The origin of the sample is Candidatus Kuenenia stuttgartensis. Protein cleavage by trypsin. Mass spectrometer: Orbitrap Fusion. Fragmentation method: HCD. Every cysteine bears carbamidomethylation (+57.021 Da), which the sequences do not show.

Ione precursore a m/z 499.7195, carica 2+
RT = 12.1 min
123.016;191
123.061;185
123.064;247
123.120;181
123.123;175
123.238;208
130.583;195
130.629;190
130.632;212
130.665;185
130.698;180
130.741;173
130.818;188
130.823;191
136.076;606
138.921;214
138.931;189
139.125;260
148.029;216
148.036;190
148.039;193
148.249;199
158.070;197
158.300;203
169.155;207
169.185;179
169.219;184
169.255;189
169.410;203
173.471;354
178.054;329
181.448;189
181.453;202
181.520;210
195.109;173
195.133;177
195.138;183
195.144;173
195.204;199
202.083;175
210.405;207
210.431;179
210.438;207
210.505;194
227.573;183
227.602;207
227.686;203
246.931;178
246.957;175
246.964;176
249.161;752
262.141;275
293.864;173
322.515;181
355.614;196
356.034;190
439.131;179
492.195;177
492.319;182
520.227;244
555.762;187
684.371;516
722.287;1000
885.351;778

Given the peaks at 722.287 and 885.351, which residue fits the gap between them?
The spacing comes out at 163.064. That corresponds to tyrosine (Y), residue mass 163.063.

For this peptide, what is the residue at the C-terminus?
It is lysine (K).

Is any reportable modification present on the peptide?
No modification to report.

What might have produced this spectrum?
IYSDEEDK
Assignment confidence: fairly high, 95%

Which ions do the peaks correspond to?
mz,ion
262.141,y(2) +DK
520.227,y(4) +EE
722.287,y(6) +SD
885.351,y(7) +Y
249.161,a(2)
136.076,Y immonium

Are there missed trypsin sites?
No missed sites.